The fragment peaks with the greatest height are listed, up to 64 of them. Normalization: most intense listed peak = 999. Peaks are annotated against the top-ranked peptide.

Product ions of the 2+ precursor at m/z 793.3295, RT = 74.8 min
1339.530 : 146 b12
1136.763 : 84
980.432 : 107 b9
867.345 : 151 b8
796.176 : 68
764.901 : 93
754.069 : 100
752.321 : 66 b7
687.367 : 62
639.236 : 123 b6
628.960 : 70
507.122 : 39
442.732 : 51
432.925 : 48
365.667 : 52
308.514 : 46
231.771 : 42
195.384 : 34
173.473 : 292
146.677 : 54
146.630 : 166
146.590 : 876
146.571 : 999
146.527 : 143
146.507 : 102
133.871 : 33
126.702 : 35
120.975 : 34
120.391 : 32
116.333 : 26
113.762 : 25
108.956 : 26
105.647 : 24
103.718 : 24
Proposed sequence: GHDDDVIDIEDDLD (90%)
Modifications: none | Calculated monoisotopic mass: 1584.6427 Da | Explained intensity: 14% | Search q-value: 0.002 | Protein: Calnexin (CANX, P27824) | Position in protein: 23-36

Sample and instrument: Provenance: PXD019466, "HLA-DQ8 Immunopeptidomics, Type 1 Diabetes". Organism(s): Homo sapiens. Conditions of this sample: material: B lymphoblastoid cells (EBV-transformed), HLA-DQ8 immunopurified peptides; extract: anti-HLA-DQ immunoaffinity, acid elution. Enzyme field: none; sample not digested. MS/MS acquired on Orbitrap Fusion.